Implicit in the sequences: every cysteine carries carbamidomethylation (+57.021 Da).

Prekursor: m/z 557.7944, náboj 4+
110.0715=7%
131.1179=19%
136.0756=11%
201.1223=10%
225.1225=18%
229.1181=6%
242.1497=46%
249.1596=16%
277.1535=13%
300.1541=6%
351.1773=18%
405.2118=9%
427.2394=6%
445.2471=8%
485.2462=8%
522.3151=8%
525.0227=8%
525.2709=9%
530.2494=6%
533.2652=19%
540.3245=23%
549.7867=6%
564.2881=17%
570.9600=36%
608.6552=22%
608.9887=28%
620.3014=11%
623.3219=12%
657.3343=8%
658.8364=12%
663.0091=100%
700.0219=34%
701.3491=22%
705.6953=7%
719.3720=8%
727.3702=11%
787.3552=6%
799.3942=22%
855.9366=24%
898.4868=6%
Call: LQYLLGSHAGSVSTIHFNQR
Posterior probability: 99%
Modifications: none
Molecular formula: C99H154N30O29
Monoisotopic mass: 2227.1498 Da
Precursor error: -0.6 ppm
Intensity explained: 72%
Cleavages seen: 10 of 19
Neutral mass: 2227.148 Da
Fragment assignments: 110.0715 (imm(H)), 136.0756 (imm(Y)), 225.1225 (b2-NH3), 242.1497 (b2), 249.1596 (internal-YL-CO), 277.1535 (internal-YL), 351.1773 (y5²⁺), 405.2118 (b3), 485.2462 (y13³⁺), 533.2652 (y15³⁺), 564.2881 (y4), 570.9600 (y16³⁺), 608.6552 (y17³⁺), 608.9887 (y17³⁺ 13C), 623.3219 (y11²⁺), 658.8364 (y12²⁺), 663.0091 (y18³⁺), 701.3491 (y5), 705.6953 (y19³⁺), 727.3702 (y13²⁺), 799.3942 (y15²⁺), 855.9366 (y16²⁺)

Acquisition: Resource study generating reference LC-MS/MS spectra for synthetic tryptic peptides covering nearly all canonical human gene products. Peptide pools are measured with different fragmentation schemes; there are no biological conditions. Experimental condition: run type: standard. Note that fragmentation was by HCD. The peptides are synthetic standards.